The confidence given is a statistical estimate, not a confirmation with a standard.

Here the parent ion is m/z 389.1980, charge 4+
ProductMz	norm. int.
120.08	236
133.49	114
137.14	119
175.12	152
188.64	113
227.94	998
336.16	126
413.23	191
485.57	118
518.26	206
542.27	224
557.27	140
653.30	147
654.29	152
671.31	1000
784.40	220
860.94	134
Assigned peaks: 671.31 is y5 | 542.27 is y4 | 784.40 is y6 | 413.23 is y3 | 175.12 is y1 | 654.29 is y5-NH3 | 653.30 is y5-H2O | 336.16 is y5++ | 485.57 is y12+++
Rank 1: VNEREAALEETHR
Estimated confidence: 0.99
Alternative assignments: none
Mods: none; Molecular formula: C63H104N22O24; Calculated mass: 1552.7594 Da; Backbone bonds with an ion: 6 of 12

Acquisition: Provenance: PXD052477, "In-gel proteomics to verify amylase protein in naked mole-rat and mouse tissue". Species in the dataset: Mus musculus and Heterocephalus glaber. Conditions of this sample: extract: in-gel tryptic digest. The peptides come from proteins digested with trypsin. Precursors were fragmented using HCD; instrument: Orbitrap Exploris 480.